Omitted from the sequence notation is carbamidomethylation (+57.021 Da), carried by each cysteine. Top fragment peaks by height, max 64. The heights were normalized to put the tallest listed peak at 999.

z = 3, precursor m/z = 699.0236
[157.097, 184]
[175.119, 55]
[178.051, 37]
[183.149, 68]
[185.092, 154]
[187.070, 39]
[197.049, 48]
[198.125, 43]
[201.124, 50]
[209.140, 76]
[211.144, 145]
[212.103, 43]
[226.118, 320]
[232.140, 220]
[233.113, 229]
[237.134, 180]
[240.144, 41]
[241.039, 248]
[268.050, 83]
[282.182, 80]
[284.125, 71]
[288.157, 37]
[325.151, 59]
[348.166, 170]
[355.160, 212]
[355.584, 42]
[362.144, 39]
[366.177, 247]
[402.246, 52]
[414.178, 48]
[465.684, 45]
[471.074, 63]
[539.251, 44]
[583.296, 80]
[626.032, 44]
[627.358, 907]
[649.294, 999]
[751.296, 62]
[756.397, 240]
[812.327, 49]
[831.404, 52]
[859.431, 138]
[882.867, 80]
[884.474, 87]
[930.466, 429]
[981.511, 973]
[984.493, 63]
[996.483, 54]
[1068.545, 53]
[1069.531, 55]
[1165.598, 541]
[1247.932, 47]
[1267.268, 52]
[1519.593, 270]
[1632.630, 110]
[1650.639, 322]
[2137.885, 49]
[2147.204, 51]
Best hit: HVEPGEPLAPSPQEPQAVGR - firm
Molecular formula: C91H143N27O30 | Calculated mass: 2094.0494 Da | Intensity explained: 73% | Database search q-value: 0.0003 | Observed mass: 2094.049 Da | Order taken from the database: H1-V2, P4-E6, P7-L8, P12-Q13, P15-Q16, A17-V18
Ion assignments:
y1+: 175.119
y2+: 232.140
y4+: 402.246
y6+: 627.358
y7+: 756.397
y9+: 981.511
y10+: 1068.545
y11+: 1165.598
y11++: 583.296
b2+: 237.134
b3+: 366.177
b6+: 649.294
b6++: 325.151
b8+: 859.431
b9+: 930.466
b3-H2O+: 348.166
a2+: 209.140
internal VG: 157.097
internal PL-CO: 183.149
internal PS: 185.092
internal GE: 187.070
internal PQ-CO: 198.125
internal PL: 211.144
internal PQ: 226.118
internal PLA: 282.182
internal EPG: 284.125
internal PQE: 355.160

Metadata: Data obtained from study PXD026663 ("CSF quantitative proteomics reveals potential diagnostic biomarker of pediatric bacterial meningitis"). Material from Homo sapiens was analysed. Recorded for this sample: material: cerebrospinal fluid. The digestion used trypsin. Tandem mass spectra were obtained on Q Exactive. The peak lists were processed by MaxQuant, which moves fragments of known charge to their 1+ m/z.